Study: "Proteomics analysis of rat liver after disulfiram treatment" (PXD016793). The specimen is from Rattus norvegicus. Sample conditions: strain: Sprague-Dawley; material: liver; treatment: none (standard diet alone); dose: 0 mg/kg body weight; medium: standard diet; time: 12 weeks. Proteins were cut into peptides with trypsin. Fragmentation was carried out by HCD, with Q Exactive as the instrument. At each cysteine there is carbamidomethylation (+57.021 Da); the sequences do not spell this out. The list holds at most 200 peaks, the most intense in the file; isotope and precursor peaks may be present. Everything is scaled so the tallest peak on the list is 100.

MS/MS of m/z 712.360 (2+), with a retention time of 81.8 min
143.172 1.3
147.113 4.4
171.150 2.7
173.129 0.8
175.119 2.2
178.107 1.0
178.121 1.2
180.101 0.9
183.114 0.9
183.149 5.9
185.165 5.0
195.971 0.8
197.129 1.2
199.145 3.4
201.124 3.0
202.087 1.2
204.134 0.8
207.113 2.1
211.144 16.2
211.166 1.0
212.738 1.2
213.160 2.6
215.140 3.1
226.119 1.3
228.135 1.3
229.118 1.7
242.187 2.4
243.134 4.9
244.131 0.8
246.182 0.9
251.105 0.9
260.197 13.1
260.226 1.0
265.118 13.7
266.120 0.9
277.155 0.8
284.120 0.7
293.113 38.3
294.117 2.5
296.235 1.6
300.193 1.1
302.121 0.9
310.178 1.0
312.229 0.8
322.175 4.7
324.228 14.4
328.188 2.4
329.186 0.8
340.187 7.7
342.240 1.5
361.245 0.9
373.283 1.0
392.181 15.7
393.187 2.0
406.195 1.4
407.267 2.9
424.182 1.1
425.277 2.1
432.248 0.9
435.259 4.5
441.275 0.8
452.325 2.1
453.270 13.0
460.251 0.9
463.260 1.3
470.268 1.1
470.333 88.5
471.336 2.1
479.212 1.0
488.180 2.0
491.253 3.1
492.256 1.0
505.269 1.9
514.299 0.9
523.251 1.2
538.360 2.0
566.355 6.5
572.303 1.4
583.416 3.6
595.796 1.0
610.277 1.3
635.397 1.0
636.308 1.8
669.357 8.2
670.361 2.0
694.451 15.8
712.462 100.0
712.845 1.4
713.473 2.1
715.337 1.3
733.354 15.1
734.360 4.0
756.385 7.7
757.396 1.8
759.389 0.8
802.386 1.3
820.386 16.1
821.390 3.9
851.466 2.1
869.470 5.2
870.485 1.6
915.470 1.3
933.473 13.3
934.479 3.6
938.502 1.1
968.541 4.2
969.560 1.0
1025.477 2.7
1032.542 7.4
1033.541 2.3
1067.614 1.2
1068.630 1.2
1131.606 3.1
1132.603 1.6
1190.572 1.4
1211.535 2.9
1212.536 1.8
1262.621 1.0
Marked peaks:
y1	147.113
y2	246.182
y4	432.248
y6	636.308
y7	733.354
y8	820.386
y9	933.473
y10	1032.542
y11	1131.606
b2	293.113
b3	392.181
b4	491.253
y6-64	572.303
y7-64	669.357
y7-18	715.337
y8-64	756.385
y8-18	802.386
y9-64	869.470
y9-18	915.470
y10-64	968.541
y11-64	1067.614
a2	265.118
internal VLS	300.193
internal EVV-18	310.178
internal VVL	312.229
internal EVV	328.188
internal PGM(+15.99)GE	488.180
a2+i	266.120
b2+i	294.117
b3+i	393.187
b4+i	492.256
y7-64+i	670.361
y7+i	734.360
y8+i	821.390
y9+i	934.479
y10+i	1033.541
y11+i	1132.603
Best hit: YEVVLSPGM(+15.99)GEVK (0.99)
Mods: oxidation on M9
Molecular formula: C63H102N14O21S
Theoretical neutral mass: 1422.7065 Da